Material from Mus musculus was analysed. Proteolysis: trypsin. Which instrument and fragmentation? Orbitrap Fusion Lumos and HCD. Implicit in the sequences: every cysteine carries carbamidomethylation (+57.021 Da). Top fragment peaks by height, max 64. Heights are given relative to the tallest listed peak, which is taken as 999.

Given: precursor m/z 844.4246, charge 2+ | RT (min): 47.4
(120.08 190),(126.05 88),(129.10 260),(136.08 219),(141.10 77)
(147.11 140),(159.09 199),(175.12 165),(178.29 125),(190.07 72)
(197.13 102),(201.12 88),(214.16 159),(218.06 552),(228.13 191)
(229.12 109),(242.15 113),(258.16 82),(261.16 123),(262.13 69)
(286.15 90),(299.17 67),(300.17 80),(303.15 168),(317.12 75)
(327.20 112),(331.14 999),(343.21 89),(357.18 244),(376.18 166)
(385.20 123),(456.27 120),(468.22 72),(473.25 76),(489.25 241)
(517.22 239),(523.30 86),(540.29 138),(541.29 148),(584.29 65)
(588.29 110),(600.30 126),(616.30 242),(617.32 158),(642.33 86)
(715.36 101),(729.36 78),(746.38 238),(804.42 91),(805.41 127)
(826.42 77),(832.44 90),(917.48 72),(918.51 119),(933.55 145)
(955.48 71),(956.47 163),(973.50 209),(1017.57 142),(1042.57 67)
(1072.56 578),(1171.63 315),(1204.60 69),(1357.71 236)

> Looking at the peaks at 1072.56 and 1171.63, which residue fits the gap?
The observed gap, 99.07, agrees with the residue mass of valine (V), 99.07.

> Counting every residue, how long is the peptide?
14 residues.

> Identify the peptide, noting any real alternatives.
CGLWVVQVEQIDNK
Conf.: 99%
Also possible: n/a

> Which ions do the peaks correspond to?
147.11,y1
261.16,y2
376.18,y3
617.32,y5
746.38,y6
973.50,y8
1072.56,y9
1171.63,y10
1357.71,y11
218.06,b2
331.14,b3
517.22,b4
616.30,b5
715.36,b6
129.10,y1-H2O
600.30,y5-NH3
955.48,y8-H2O
956.47,y8-NH3
190.07,a2
303.15,a3
588.29,a5
201.12,internal-VE-CO
214.16,internal-QI-CO
228.13,internal-VQ
229.12,internal-VE
242.15,internal-QI
300.17,internal-LW
327.20,internal-VVQ
159.09,imm. W

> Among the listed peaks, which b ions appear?
b2, b3, b4, b5 and b6.

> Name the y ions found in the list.
y1, y2, y3, y5, y6, y8, y9, y10 and y11.

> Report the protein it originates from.
Protein mono-ADP-ribosyltransferase PARP9 (Parp9, Q8CAS9), residues 671 to 684.

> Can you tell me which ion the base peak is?
m/z 331.14: b3, the first 3 residues (CGL), charge 1+.